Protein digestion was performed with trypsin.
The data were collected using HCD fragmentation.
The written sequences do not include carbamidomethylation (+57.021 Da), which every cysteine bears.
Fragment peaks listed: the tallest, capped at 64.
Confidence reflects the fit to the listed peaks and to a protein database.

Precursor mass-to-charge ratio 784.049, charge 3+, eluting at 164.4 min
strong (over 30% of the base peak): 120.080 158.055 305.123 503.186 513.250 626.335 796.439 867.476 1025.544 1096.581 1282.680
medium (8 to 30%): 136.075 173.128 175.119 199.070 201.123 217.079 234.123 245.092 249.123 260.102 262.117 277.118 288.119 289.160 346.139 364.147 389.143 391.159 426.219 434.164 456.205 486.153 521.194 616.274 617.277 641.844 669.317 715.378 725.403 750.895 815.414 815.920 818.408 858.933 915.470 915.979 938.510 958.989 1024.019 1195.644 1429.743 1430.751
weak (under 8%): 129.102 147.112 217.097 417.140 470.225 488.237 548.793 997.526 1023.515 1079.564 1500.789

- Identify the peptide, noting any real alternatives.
  [Carbamyl]-NFESLSEAFSVASAAAVLSHNR
Assignment confidence: high

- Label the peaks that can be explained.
  120.080	imm F
158.055	b1
173.128	internal SL-CO
175.119	y1
199.070	internal ES-H2O
201.123	internal SL
217.079	internal ES
249.123	internal FE-CO
277.118	internal FE
288.119	internal SEA
289.160	y2
305.123	b2
346.139	internal FES-H2O
364.147	internal FES
417.140	b3-NH3
426.219	y3
434.164	b3
503.186	b4-H2O
513.250	y4
521.194	b4
548.793	y11++
616.274	b5-H2O
626.335	y5
641.844	y13++
715.378	y14++
725.403	y6
750.895	y15++
796.439	y7
815.414	y16++
815.920	y16++ iso1
858.933	y17++
867.476	y8
915.470	y18++
915.979	y18++ iso1
938.510	y9
958.989	y19++
1023.515	y20++
1024.019	y20++ iso1
1025.544	y10
1079.564	y11-NH3
1096.581	y11
1195.644	y12
1282.680	y13
1429.743	y14
1430.751	y14 iso1
1500.789	y15